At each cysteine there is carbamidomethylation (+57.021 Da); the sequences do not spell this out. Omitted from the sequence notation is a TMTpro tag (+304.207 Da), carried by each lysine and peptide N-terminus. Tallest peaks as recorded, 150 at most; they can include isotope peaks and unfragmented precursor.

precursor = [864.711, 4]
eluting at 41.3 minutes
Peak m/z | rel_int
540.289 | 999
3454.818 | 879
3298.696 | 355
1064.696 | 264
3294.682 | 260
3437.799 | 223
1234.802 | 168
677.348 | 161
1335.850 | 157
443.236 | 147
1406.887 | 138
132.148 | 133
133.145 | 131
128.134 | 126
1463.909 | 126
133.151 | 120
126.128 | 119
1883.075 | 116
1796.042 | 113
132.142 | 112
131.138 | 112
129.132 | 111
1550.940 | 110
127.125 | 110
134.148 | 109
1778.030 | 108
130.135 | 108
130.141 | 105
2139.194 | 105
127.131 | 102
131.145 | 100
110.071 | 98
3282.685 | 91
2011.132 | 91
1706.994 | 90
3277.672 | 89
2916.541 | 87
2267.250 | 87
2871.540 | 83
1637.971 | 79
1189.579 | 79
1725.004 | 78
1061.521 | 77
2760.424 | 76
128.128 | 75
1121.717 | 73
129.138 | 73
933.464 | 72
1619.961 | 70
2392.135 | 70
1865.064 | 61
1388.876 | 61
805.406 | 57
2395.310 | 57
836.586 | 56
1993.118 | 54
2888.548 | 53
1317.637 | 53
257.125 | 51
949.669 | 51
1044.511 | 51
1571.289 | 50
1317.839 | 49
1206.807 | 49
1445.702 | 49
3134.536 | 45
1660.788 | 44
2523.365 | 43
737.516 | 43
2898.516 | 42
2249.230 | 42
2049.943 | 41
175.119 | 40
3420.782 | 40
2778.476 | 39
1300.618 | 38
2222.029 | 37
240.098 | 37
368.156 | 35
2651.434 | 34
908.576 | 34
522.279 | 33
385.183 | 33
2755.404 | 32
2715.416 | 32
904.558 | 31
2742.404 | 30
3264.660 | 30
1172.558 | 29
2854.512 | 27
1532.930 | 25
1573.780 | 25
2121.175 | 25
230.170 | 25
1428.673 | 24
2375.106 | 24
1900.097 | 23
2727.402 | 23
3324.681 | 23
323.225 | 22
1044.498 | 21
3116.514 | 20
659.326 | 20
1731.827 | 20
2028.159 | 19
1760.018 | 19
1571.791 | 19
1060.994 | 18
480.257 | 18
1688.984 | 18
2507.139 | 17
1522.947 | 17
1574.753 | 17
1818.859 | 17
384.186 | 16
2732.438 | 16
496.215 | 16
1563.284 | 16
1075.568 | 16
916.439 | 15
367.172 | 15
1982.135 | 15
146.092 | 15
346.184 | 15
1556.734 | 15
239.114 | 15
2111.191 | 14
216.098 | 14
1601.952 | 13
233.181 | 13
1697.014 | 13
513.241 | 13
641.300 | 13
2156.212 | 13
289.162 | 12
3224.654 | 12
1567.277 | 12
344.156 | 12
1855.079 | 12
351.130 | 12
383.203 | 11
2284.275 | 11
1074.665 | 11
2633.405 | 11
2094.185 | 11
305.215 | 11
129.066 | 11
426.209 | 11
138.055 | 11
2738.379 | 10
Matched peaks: y1+ +R (175.119) | y2+ +N (289.162) | y3+ +G (346.184) | y4+ +P (443.236) | y5+ +P (540.289) | y6+ +H (677.348) | y7+ +Q (805.406) | y8+ +Q (933.464) | y9+ +Q (1061.521) | y10+ +Q (1189.579) | y11+ +Q (1317.637) | y11++ (659.326) | y12+ +Q (1445.702) | y14+ +SQ (1660.788) | y15+ +A (1731.827) | y16+ +S (1818.859) | y19+ +GSS (2049.943) | y20++ +A (1060.994) | y21+ +T (2222.029) | y23+ +GL (2392.135) | b1+ +K (737.516) | b2+ +V (836.586) | b3+ +L (949.669) | b4+ +D (1064.696) | b5+ +G (1121.717) | b6+ +L (1234.802) | b7+ +T (1335.850) | b8+ +A (1406.887) | b9+ +G (1463.909) | b10+ +S (1550.940) | b11+ +S (1637.971) | b12+ +S (1725.004) | b13+ +A (1796.042) | b14+ +S (1883.075) | b15+ +Q (2011.132) | b16+ +Q (2139.194) | b17+ +Q (2267.250) | b18+ +Q (2395.310) | b19+ +Q (2523.365) | b20+ +Q (2651.434) | b22+ +QH (2916.541) | y4-NH3+ (426.209) | y8-NH3+ (916.439) | y9-NH3+ (1044.498) | y10-NH3+ (1172.558) | y11-NH3+ (1300.618) | y12-NH3+ (1428.673) | y13-NH3+ (1556.734) | y23-NH3+ (2375.106) | b7-H2O+ (1317.839) | b8-H2O+ (1388.876) | b10-H2O+ (1532.930) | b11-H2O+ (1619.961) | b12-H2O+ (1706.994) | b13-H2O+ (1778.030) | b14-H2O+ (1865.064) | b15-H2O+ (1993.118) | b16-H2O+ (2121.175) | b17-H2O+ (2249.230) | b20-H2O+ (2633.405) | b22-H2O+ (2898.516) | b26-NH3+ (3264.660) | a6+ (1206.807) | a10+ (1522.947) | a12+ (1697.014) | a14+ (1855.079) | a16+ (2111.191) | a22+ (2888.548) | int AG (129.066) | int SQ (216.098) | int QQ (257.125) | int SQQ (344.156) | int QQQ (385.183) | int QQQQ (513.241) | imm. H (110.071) | tag ion (305.215) | reporter (126.128) | reporter (127.125) | reporter (127.131) | reporter (128.128) | reporter (128.134) | reporter (129.132) | reporter (129.138) | reporter (130.135) | reporter (130.141) | reporter (131.138) | reporter (131.145) | reporter (132.142) | reporter (132.148) | reporter (133.145) | reporter (133.151) | reporter (134.148)
What it could be:
1. KVLDGLTAGSSSASQQQQQQQHPPGNR, almost certain
PTMs: only the fixed ones
Chemical formula: C132[13C]14H241N43[15N]4O49
Share of listed intensity explained: 69%
Organism: Rattus norvegicus

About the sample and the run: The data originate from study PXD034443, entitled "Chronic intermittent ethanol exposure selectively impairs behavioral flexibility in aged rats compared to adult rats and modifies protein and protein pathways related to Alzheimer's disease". The sample was prepared from Rattus norvegicus. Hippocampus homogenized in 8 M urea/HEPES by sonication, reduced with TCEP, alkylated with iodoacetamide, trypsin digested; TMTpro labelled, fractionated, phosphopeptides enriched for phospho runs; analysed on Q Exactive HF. Digestion of the proteins employed trypsin. Instrument of acquisition: Q Exactive HF.